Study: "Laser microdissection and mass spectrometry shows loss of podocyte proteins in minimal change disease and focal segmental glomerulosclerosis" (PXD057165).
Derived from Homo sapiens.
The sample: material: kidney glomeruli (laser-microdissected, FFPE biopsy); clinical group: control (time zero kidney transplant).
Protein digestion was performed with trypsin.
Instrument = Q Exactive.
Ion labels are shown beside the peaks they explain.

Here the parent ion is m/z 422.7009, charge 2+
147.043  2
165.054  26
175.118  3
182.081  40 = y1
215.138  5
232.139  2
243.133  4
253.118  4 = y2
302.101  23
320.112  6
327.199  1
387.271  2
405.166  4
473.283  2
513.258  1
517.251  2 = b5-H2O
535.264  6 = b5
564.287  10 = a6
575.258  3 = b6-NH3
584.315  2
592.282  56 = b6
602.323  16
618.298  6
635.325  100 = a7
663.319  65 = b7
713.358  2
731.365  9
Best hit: RFSSGGAY, probability 60%